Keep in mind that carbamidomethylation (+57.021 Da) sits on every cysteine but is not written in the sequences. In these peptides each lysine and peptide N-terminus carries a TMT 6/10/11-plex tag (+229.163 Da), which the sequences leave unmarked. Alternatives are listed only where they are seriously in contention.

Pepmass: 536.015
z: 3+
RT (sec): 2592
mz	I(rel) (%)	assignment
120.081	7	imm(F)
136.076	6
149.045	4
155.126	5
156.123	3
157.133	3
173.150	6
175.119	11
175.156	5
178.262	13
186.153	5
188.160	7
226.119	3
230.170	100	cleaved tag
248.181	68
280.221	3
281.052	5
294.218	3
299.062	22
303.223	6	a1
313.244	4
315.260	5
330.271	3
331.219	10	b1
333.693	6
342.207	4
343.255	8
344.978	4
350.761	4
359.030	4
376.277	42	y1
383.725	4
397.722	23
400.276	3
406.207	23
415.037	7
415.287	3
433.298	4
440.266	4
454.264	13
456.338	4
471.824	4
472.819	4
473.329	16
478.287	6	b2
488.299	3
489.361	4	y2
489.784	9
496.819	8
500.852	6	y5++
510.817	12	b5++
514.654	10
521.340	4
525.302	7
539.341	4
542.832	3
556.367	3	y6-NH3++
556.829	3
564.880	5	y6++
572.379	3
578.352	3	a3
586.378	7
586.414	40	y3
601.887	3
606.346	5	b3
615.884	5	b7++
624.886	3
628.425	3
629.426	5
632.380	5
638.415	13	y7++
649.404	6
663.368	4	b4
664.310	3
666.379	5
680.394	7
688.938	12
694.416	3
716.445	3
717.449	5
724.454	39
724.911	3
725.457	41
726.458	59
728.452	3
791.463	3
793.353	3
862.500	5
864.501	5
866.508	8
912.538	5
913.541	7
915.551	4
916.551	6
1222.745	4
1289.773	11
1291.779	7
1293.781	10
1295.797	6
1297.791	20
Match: TFQGKPIK (confidence 0.99)
Modified residues: only the fixed ones
Chemical formula: C67[13C]12H131N14[15N]3O17
Calculated mass: 1605.0222 Da
Share of listed intensity explained: 28%
Backbone bonds with an ion: 7 of 7
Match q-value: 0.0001

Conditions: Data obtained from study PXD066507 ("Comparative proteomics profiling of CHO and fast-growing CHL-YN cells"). The sample material stems from Cricetulus griseus. Sample conditions: tmt channels: CHO-K1-IgG cells, CHL-YN-IgG cells, lung tissue (triplicates); fraction: 24. Proteins were digested with trypsin. The instrument in this experiment was Orbitrap Fusion Lumos; ions were fragmented by HCD.